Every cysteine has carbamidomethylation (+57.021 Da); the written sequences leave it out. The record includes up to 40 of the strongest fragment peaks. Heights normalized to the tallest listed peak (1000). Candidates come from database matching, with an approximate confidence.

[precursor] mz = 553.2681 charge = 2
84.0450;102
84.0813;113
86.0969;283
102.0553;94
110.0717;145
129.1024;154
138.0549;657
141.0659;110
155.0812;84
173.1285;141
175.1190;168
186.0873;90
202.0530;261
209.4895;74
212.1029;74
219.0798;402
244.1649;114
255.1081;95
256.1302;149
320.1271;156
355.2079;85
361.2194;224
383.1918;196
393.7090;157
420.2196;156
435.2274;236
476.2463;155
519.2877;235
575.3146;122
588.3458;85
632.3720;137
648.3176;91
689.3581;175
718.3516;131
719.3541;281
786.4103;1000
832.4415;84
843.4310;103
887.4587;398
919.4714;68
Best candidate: AM[Oxidation]TPNVDSVR (prob. 0.99)
Precursor error: -1.5 ppm
Intensity explained: 46%
Cleavages seen: 7 of 9
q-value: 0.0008
Order taken from the database: A1-M2, S8-V9
Peak assignments: b2-CH4SO 155.08, y1 175.12, internal PN 212.10, b2 219.08, b3-CH4SO 256.13, b3 320.13, y3 361.22, y7++ 393.71, y8-H2O++ 435.23, y4 476.25, y5 575.31, y6 689.36, y7 786.41, y8 887.46

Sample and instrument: The analysed material came from Ursus arctos arctos. Recorded for this sample: material: blood plasma (EDTA); extract: 50K MWCO filter permeate. Protein cleavage by trypsin. Recorded with HCD fragmentation (instrument: Q Exactive HF).